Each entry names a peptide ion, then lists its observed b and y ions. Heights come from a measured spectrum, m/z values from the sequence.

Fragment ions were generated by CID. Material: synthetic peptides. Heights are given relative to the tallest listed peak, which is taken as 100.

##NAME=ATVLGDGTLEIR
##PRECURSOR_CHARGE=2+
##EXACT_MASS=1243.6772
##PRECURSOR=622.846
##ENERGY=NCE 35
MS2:
1173.65  1 [y(11)]
1072.60  4 [y(10)]
1070.57  5 [b(11)]
973.53  30 [y(9)]
957.49  8 [b(10)]
860.45  100 [y(8)]
828.45  5 [b(9)]
803.43  20 [y(7)]
715.36  4 [b(8)]
688.40  19 [y(6)]
631.38  5 [y(5)]
614.31  41 [b(7)]
587.33  2 [y(11) 2+]
557.29  9 [b(6)]
536.80  29 [y(10) 2+]
530.33  10 [y(4)]
487.27  8 [y(9) 2+]
442.27  5 [b(5)]
430.73  1 [y(8) 2+]
417.25  12 [y(3)]
402.22  1 [y(7) 2+]
385.24  18 [b(4)]
288.20  8 [y(2)]
272.16  8 [b(3)]
175.12  1 [y(1)]

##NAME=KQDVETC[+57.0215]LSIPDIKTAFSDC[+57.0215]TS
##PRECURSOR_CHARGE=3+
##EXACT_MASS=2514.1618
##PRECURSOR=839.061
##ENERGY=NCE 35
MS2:
1499.74  1 [b(13)]
1454.68  1 [y(13)]
1386.66  3 [b(12)]
1341.60  39 [y(12)]
1271.63  3 [b(11)]
1244.55  1 [y(11)]
1205.57  5 [b(21) 2+]
1174.58  44 [b(10)]
1155.04  29 [b(20) 2+]
1129.52  3 [y(10)]
1075.03  15 [b(19) 2+]
1072.50  10 [y(19) 2+]
1061.49  8 [b(9)]
1016.44  14 [y(9)]
974.46  61 [b(8)]
974.00  61 [b(17) 2+]
958.44  13 [y(17) 2+]
900.46  57 [b(16) 2+]
888.34  12 [y(8)]
864.95  9 [b(15) 2+]
861.38  7 [b(7)]
787.29  61 [y(7)]
771.36  28 [y(14) 2+]
750.37  17 [b(13) 2+]
727.85  10 [y(13) 2+]
716.26  37 [y(6)]
701.35  19 [b(6)]
671.30  100 [y(12) 2+]
636.32  11 [b(11) 2+]
622.78  7 [y(11) 2+]
600.30  8 [b(5)]
587.79  19 [b(10) 2+]
569.19  17 [y(5)]
565.26  3 [y(10) 2+]
531.25  8 [b(9) 2+]
508.72  8 [y(9) 2+]
482.16  10 [y(4)]
471.26  4 [b(4)]
431.19  2 [b(7) 2+]
372.19  4 [b(3)]
367.13  7 [y(3)]
351.18  1 [b(6) 2+]
257.16  1 [b(2)]

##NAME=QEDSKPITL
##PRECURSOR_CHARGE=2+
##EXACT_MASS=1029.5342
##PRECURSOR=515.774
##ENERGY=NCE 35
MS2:
902.48  4 [y(8)]
899.45  5 [b(8)]
798.40  15 [b(7)]
773.44  67 [y(7)]
658.41  27 [y(6)]
588.26  5 [b(5)]
571.38  63 [y(5)]
460.17  8 [b(4)]
451.75  1 [y(8) 2+]
450.23  37 [b(8) 2+]
443.29  93 [y(4)]
399.70  2 [b(7) 2+]
387.22  4 [y(7) 2+]
373.14  4 [b(3)]
346.23  1 [y(3)]
343.16  1 [b(6) 2+]
286.19  1 [y(5) 2+]
258.11  16 [b(2)]
233.15  100 [y(2)]